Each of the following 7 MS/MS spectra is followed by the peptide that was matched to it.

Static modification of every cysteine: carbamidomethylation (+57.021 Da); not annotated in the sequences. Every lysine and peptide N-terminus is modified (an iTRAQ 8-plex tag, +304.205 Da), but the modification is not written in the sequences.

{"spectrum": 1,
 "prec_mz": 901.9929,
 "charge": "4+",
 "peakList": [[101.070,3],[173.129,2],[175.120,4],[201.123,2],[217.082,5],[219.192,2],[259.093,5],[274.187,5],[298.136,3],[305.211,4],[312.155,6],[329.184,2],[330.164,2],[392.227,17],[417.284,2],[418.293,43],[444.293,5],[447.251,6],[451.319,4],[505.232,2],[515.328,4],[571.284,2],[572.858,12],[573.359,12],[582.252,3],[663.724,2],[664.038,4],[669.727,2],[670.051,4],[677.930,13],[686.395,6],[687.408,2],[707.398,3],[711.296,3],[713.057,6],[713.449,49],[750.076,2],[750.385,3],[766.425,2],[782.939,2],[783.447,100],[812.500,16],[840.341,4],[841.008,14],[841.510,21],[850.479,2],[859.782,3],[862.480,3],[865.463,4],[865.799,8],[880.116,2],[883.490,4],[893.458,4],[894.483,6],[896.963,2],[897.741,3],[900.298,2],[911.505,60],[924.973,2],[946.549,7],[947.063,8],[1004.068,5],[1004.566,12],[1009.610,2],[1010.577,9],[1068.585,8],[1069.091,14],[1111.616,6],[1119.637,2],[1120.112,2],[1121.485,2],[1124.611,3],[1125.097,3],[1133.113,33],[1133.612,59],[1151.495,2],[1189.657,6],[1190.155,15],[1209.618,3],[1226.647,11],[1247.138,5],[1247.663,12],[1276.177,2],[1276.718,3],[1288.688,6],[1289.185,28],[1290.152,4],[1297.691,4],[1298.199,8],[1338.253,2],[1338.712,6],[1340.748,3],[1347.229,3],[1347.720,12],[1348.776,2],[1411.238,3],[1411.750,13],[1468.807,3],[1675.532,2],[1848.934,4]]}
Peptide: IPFGGVLRPLAPTGPNDEEIDTVQPGNAGIVR with an M+1 precursor, very likely; else IPFGGVLRPLAPTGPN[Deamidated]DEEIDTVQPGNAGIVR, long shot
The 1 Da shift has two readings: isotope or deamidation.
Peak annotations for the first candidate:
  175.120 y1
  274.187 y2
  444.293 y4
  515.328 y5
  686.395 y7
  783.447 y8
  392.227 y8++
  911.505 y9
  1010.577 y10
  1111.616 y11
  1226.647 y12
  418.293 b1
  572.858 b8++
  677.930 b10++
  713.449 b11++
  812.500 b13++
  841.008 b14++
  946.549 b16++
  1004.068 b17++
  1068.585 b18++
  1133.113 b19++
  1189.657 b20++
  1297.691 b22++
  1347.229 b23++
  1411.238 b24++
  766.425 y8-NH3
  894.483 y9-NH3
  1209.618 y12-NH3
  1124.611 b19-NH3++
  1288.688 b22-H2O++
  1289.185 b22-NH3++
  1338.712 b23-NH3++
  173.129 int(TV-CO)
  201.123 int(TV)
  217.082 int(DT)
  259.093 int(EE)
  312.155 int(IDT-H2O)
  329.184 int(TVQ)
  330.164 int(IDT)
  582.252 int(PTGPND)
  101.070 imm. Q
  305.211 whole tag
  573.359 b8++ isotope
  841.510 b14++ isotope
  1004.566 b17++ isotope
  1069.091 b18++ isotope
  1133.612 b19++ isotope
  1190.155 b20++ isotope
  1298.199 b22++ isotope
  1347.720 b23++ isotope
  1411.750 b24++ isotope

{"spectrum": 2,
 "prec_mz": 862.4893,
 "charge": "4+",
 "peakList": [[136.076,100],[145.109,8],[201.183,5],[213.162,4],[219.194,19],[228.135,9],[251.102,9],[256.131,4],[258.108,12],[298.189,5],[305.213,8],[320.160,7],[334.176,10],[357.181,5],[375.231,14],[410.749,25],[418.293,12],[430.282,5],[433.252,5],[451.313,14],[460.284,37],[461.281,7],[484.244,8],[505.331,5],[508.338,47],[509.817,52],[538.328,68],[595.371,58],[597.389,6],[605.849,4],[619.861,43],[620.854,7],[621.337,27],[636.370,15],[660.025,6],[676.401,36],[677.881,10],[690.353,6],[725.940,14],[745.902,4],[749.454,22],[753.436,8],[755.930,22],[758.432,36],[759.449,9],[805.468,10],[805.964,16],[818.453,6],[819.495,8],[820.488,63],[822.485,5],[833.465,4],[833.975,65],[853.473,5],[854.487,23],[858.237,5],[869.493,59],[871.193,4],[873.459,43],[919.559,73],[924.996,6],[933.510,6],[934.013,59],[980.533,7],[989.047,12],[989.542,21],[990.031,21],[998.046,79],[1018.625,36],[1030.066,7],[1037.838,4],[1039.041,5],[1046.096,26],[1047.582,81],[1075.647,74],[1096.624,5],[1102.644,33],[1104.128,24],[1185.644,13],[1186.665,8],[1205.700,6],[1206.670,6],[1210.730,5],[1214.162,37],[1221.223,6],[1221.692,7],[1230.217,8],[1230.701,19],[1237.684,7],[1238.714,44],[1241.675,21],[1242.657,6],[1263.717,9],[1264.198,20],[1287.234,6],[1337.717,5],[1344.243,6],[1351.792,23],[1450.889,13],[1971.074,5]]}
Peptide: ISMLAVVGYLVQEAGVRLPGTIDYSGK with an M+2 precursor, near certain
Peak annotations:
  451.313 y1
  508.338 y2
  595.371 y3
  298.189 y3++
  758.432 y4
  873.459 y5
  1241.675 y9
  621.337 y9++
  677.881 y10++
  755.930 y11++
  805.468 y12++
  833.975 y13++
  869.493 y14++
  934.013 y15++
  998.046 y16++
  1047.582 y17++
  1104.128 y18++
  1185.644 y19++
  1214.162 y20++
  418.293 b1
  505.331 b2
  636.370 b3
  749.454 b4
  820.488 b5
  919.559 b6
  1018.625 b7
  1075.647 b8
  1238.714 b9
  1351.792 b10
  1046.096 b17++
  1102.644 b18++
  1230.217 b21++
  1344.243 b23++
  1337.717 y10-NH3
  924.996 y15-H2O++
  989.047 y16-H2O++
  989.542 y16-NH3++
  1221.692 b21-NH3++
  228.135 int(VQ)
  251.102 int(YS)
  256.131 int(PGT)
  258.108 int(QE)
  320.160 int(VGY)
  334.176 int(GYL)
  136.076 imm. Y
  305.213 whole tag
  805.964 y12++ isotope

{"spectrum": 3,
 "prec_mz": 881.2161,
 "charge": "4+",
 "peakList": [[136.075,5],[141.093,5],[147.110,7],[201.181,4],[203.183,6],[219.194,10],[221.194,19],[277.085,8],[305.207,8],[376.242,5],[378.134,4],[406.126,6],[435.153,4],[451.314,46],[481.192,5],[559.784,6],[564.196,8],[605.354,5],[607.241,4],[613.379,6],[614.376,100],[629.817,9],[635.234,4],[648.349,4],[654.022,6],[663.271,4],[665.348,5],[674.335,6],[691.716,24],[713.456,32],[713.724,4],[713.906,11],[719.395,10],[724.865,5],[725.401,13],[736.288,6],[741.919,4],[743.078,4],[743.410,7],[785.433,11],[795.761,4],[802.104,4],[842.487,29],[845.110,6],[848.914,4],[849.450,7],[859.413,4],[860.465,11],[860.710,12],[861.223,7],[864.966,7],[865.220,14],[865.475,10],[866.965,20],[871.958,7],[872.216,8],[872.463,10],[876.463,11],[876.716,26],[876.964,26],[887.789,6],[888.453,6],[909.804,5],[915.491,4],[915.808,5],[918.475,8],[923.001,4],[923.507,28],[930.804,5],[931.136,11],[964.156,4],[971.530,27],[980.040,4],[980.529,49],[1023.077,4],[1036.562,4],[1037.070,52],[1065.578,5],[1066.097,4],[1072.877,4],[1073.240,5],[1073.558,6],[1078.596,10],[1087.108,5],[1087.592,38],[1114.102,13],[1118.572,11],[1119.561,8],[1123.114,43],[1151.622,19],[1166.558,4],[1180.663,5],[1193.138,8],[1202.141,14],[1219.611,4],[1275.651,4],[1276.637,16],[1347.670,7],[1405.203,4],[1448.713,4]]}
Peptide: ASAATGETKGSYLNITAGTM[Oxidation]EEVYK with an M+1 precursor, near certain
Peak annotations:
  451.314 y1
  614.376 y2
  713.456 y3
  842.487 y4
  971.530 y5
  1118.572 y6
  559.784 y6++
  1219.611 y7
  1276.637 y8
  1347.670 y9
  674.335 y9++
  1448.713 y10
  724.865 y10++
  376.242 b1
  605.354 b4
  741.919 b10++
  785.433 b11++
  866.965 b12++
  923.507 b13++
  980.529 b14++
  1037.070 b15++
  1087.592 b16++
  1123.114 b17++
  1151.622 b18++
  1202.141 b19++
  1275.651 b20++
  629.817 y8-H2O++
  1078.596 b16-H2O++
  1114.102 b17-H2O++
  1193.138 b19-H2O++
  864.966 p-CH4SO++++
  876.463 p-H2O++++
  876.716 p-NH3++++
  277.085 int(M[Oxidation]E)
  378.134 int(TM[Oxidation]E)
  406.126 int(M[Oxidation]EE)
  435.153 int(GTM[Oxidation]E)
  136.075 imm. Y
  865.220 p-CH4SO++++ isotope
  865.475 p-CH4SO++++ 2nd isotope
  876.964 p-NH3++++ isotope

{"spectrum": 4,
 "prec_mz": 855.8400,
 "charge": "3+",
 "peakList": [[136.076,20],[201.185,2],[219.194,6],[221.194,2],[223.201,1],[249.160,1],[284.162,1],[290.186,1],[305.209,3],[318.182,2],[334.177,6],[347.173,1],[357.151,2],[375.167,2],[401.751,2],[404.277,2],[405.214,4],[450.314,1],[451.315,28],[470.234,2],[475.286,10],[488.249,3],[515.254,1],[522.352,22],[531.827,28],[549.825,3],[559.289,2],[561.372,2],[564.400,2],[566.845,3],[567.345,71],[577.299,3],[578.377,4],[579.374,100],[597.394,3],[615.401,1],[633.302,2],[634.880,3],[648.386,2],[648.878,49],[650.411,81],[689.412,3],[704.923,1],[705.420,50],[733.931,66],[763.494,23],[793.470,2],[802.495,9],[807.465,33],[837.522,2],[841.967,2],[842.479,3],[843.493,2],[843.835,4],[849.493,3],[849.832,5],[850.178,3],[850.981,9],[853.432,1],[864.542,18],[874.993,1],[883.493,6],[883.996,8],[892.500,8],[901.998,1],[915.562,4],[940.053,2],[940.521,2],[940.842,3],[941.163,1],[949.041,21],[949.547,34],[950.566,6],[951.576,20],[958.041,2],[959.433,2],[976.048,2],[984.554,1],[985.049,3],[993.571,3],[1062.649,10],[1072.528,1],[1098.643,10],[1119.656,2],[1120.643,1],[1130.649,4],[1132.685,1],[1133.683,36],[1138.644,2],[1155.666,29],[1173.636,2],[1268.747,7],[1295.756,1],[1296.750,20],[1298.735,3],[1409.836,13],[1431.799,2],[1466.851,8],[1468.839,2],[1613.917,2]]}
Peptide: VGEVIFLAYIGFSTLAGAK with an M+1 precursor, near certain
Peak annotations:
  451.315 y1
  522.352 y2
  579.374 y3
  650.411 y4
  763.494 y5
  864.542 y6
  951.576 y7
  1098.643 y8
  549.825 y8++
  1155.666 y9
  1268.747 y10
  634.880 y10++
  1431.799 y11
  404.277 b1
  689.412 b4
  802.495 b5
  1062.649 b7
  1133.683 b8
  1296.750 b9
  1409.836 b10
  1466.851 b11
  1613.917 b12
  1138.644 y9-NH3
  849.493 p-H2O+++
  849.832 p-NH3+++
  318.182 int(IGF)
  334.177 int(YIG)
  405.214 int(AYIG)
  136.076 imm. Y
  305.209 whole tag

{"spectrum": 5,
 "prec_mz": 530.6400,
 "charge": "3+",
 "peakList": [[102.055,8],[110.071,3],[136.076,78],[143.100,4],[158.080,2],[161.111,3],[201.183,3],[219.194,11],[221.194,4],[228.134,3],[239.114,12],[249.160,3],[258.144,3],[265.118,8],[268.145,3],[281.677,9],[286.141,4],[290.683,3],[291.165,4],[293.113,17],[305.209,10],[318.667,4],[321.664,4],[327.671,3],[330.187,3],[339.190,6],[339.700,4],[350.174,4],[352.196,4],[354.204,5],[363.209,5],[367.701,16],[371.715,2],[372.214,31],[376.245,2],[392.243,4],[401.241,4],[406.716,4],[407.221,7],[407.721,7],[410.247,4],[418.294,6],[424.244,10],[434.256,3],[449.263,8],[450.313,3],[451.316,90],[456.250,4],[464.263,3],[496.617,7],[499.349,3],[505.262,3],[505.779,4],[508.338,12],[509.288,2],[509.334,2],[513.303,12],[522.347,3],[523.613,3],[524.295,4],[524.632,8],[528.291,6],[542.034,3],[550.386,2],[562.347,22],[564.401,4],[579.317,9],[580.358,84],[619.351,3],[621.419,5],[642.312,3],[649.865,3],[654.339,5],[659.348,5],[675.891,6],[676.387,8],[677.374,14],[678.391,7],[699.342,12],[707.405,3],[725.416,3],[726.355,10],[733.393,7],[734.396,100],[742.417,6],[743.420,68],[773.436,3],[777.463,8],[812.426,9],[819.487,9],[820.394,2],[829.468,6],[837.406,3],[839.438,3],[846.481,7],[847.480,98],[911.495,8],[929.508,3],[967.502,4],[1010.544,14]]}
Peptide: SGLDGLYEK, near certain
Peak annotations:
  451.316 y1
  580.358 y2
  290.683 y2++
  743.420 y3
  372.214 y3++
  392.243 b1
  449.263 b2
  562.347 b3
  677.374 b4
  734.396 b5
  847.480 b6
  1010.544 b7
  281.677 y2-H2O++
  725.416 y3-H2O
  363.209 y3-H2O++
  505.779 y6-H2O++
  829.468 b6-H2O
  819.487 a6
  524.632 p-H2O+++
  265.118 int(YE-CO)
  286.141 int(GLD)
  293.113 int(YE)
  102.055 imm. E
  136.076 imm. Y
  305.209 whole tag

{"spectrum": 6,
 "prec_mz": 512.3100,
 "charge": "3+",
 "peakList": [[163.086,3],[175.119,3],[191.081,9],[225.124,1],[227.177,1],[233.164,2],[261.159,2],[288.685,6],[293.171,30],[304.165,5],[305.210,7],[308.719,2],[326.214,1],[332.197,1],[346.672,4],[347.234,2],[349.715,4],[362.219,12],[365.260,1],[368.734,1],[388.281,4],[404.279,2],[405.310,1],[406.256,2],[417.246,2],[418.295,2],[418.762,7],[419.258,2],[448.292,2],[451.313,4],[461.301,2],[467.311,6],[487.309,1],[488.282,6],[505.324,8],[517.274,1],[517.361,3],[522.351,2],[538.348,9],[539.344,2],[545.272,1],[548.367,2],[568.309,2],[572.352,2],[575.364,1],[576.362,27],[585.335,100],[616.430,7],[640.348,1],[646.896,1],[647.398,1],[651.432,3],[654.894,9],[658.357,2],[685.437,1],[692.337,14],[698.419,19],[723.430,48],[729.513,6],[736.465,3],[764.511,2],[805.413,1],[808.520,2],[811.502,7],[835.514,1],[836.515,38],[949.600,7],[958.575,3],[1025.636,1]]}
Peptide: TVAFLLPALER with an M+1 precursor, near certain
Peak annotations:
  175.119 y1
  304.165 y2
  417.246 y3
  488.282 y4
  585.335 y5
  293.171 y5++
  698.419 y6
  349.715 y6++
  811.502 y7
  958.575 y8
  406.256 b1
  505.324 b2
  576.362 b3
  723.430 b4
  836.515 b5
  949.600 b6
  568.309 y5-NH3
  487.309 b2-H2O
  548.367 a3
  808.520 a5
  227.177 int(LL)
  233.164 int(FL-CO)
  261.159 int(FL)
  332.197 int(AFL)
  305.210 whole tag

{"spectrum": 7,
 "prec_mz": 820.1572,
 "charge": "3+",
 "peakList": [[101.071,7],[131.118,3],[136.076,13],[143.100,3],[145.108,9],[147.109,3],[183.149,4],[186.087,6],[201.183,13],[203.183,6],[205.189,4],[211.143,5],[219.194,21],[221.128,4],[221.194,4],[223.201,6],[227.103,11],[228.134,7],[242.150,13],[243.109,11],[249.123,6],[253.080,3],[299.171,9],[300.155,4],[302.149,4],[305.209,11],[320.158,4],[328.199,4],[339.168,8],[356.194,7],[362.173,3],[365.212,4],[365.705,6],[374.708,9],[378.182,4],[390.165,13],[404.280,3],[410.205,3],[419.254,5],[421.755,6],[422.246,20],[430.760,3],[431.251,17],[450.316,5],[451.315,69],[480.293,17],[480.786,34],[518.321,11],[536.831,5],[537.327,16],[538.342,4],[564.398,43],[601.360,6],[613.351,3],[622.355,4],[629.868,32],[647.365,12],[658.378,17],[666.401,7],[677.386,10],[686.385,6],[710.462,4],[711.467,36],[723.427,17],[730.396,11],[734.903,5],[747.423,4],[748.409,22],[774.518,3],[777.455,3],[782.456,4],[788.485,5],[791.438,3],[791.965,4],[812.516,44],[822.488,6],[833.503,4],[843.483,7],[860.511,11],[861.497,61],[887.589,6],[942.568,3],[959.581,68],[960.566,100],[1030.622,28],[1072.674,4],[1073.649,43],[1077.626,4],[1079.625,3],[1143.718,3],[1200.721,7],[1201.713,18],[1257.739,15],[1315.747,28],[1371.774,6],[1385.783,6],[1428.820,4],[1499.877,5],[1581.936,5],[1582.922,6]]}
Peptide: NVQ[Deamidated]TLVLQGGLAFTFLK, near certain
Peak annotations:
  451.315 y1
  564.398 y2
  711.467 y3
  812.516 y4
  959.581 y5
  480.293 y5++
  1030.622 y6
  1143.718 y7
  1200.721 y8
  1257.739 y9
  1385.783 y10
  419.254 b1
  518.321 b2
  647.365 b3
  748.409 b4
  861.497 b5
  960.566 b6
  1073.649 b7
  1201.713 b8
  1315.747 b10
  1428.820 b11
  1499.877 b12
  730.396 b4-H2O
  843.483 b5-H2O
  942.568 b6-H2O
  833.503 a5
  186.087 int(QG)
  221.128 int(FT-CO)
  228.134 int(GGL)
  242.150 int(LQ)
  243.109 int(QGG)
  249.123 int(FT)
  299.171 int(LQG)
  302.149 int(AFT-H2O)
  320.158 int(AFT)
  356.194 int(LQGG)
  101.071 imm. Q
  305.209 whole tag

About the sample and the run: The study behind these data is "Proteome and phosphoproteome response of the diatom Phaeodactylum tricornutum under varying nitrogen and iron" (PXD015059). The analysed material came from Phaeodactylum tricornutum. Digestion was done with trypsin. Tandem mass spectra were obtained on LTQ Orbitrap Velos.